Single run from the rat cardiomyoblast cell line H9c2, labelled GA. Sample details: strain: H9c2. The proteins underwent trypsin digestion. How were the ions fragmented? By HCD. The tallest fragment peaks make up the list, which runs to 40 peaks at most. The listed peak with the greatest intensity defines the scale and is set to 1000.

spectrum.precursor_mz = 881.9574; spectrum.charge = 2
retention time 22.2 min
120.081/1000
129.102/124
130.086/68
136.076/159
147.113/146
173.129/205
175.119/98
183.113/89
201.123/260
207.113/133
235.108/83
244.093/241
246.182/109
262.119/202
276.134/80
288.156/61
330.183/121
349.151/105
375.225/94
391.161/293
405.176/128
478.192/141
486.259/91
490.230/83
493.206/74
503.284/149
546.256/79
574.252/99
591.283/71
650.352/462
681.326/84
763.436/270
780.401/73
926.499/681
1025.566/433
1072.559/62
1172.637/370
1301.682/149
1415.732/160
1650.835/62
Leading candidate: ISFNEFVYIFQEVK, probability 99%
Mods: none
Chemical formula: C86H123N17O23
Mass error: +1.4 ppm
Explained intensity: 92%
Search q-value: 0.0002
Observed mass: 1761.900 Da
Marked peaks:
m/z 120.08: F immonium
m/z 926.50: y7
m/z 650.35: y5
m/z 1025.57: y8
m/z 1172.64: y9
m/z 391.16: int. FNE
m/z 763.44: y6
m/z 201.12: b2
m/z 244.09: int. NE
m/z 173.13: a2
m/z 262.12: int. FN
m/z 1415.73: y11
m/z 136.08: Y immonium
m/z 503.28: y4
m/z 1301.68: y10
m/z 147.11: y1
m/z 478.19: int. SFNE
m/z 207.11: int. SF-CO
m/z 405.18: int. FQE
m/z 129.10: y1-H2O
m/z 330.18: b3-H2O
m/z 246.18: y2
m/z 349.15: int. SFN
m/z 574.25: b5-NH3
m/z 375.23: y3
m/z 486.26: y4-NH3
m/z 183.11: b2-H2O
m/z 235.11: int. SF
m/z 490.23: int. NEFV
m/z 276.13: int. FQ
m/z 591.28: b5
m/z 130.09: y1-NH3